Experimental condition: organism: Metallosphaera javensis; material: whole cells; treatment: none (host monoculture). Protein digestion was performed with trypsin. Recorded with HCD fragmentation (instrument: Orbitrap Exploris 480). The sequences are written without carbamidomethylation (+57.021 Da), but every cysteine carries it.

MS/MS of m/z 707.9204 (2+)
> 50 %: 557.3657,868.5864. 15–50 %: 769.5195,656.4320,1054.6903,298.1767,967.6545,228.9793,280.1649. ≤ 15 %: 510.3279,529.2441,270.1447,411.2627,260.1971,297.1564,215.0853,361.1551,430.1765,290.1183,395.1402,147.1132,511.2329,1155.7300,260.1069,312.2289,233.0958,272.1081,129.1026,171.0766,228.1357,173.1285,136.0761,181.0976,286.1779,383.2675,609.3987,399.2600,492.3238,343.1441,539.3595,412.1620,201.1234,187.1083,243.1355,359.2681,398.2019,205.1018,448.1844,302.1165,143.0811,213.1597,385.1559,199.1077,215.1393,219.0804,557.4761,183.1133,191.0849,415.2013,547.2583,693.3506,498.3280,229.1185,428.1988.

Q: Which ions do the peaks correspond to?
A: 147.1132 = y(1), 260.1971 = y(2), 359.2681 = y(3), 557.3657 = y(5), 656.4320 = y(6), 769.5195 = y(7), 868.5864 = y(8), 967.6545 = y(9), 1054.6903 = y(10), 1155.7300 = y(11), 260.1069 = b(3), 361.1551 = b(4), 448.1844 = b(5), 547.2583 = b(6), 129.1026 = y(1)-H2O, 539.3595 = y(5)-H2O, 343.1441 = b(4)-H2O, 430.1765 = b(5)-H2O, 529.2441 = b(6)-H2O, 173.1285 = internal TV-CO, 181.0976 = internal PT-H2O, 183.1133 = internal TV-H2O, 187.1083 = internal SV, 199.1077 = internal PT, 201.1234 = internal TV, 205.1018 = internal MT-CO, 213.1597 = internal VL, 215.0853 = internal MT-H2O, 233.0958 = internal MT, 272.1081 = internal GMT-H2O, 280.1649 = internal VPT-H2O, 286.1779 = internal SVV, 290.1183 = internal GMT, 298.1767 = internal VPT, 312.2289 = internal VVL, 399.2600 = internal SVVL, 411.2627 = internal LVPT

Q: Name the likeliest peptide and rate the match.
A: AGMTSVVLVPTVIK
How sure: 99%
Also possible: none

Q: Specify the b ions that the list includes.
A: b3, b4, b5 and b6.

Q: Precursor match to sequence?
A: Error -0.2 ppm vs. calculated m/z 707.9205.